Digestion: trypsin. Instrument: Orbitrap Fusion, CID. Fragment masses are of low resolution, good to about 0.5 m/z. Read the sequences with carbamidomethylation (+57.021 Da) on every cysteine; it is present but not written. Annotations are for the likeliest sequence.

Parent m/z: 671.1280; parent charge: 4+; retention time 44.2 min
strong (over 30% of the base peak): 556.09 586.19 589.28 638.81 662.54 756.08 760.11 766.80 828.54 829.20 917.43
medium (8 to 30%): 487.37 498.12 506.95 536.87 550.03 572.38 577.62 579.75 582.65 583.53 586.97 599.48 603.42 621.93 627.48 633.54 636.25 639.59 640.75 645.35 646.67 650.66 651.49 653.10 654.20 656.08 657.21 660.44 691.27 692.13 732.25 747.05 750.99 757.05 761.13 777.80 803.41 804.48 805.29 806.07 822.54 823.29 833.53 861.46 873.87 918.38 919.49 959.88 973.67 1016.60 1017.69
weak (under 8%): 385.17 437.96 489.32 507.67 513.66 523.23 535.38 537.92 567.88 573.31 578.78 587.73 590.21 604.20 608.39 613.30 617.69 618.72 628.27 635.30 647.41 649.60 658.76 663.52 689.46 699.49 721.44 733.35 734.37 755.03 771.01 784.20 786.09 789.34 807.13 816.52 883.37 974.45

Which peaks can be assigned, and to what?
489.32 = y5, 603.42 = y6, 732.25 = y7, 803.41 = y8, 917.43 = y9, 756.08 = y14++, 766.80 = y21+++, 828.54 = y23+++, 385.17 = b4, 536.87 = b10++, 760.11 = b14++, 833.53 = b15++, 556.09 = b15+++, 589.28 = b16+++, 873.87 = y16++ or b16-H2O++, 1016.60 = y10 or y19++, 733.35 = y7 isotope, 918.38 = y9 isotope

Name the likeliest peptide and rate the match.
VVADHKLTAHVPLHFVNAENSVGVK
Confidence in the match: 99%

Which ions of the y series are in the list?
y5, y6, y7, y8, y9, y14, y21 and y23.

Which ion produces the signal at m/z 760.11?
The signal at m/z 760.11 is annotated b14++: the first 14 residues (VVADHKLTAHVPLH), charge 2+.

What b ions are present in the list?
b4, b10, b14, b15 and b16.